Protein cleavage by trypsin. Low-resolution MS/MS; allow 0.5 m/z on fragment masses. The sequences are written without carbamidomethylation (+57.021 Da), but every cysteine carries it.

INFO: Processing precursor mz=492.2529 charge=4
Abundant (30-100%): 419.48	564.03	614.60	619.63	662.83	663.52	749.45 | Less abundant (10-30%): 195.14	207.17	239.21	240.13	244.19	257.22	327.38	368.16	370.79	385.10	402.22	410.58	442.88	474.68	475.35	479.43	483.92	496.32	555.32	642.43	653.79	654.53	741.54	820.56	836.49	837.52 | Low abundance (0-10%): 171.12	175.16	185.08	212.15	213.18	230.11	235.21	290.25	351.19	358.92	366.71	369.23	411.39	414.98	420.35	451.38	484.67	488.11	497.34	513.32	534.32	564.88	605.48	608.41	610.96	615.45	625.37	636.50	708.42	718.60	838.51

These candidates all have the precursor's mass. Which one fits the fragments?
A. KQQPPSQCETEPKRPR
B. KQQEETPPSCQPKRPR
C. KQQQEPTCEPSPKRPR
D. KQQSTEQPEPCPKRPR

KQQQEPTCEPSPKRPR, candidate C.

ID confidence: almost certain, 99%
Interpreted peaks: 175.16 = y1 | 239.21 = b2-H2O | 257.22 = b2 | 327.38 = y5++ | 385.10 = b3 | 419.48 = y7++ | 483.92 = y8++ | 488.11 = precursor-H2O++++ | 496.32 = b4-NH3 | 513.32 = b4 | 564.03 = y9++ | 614.60 = y10++ | 625.37 = b5-NH3 | 642.43 = b5 | 662.83 = y11++ | 820.56 = y7-NH3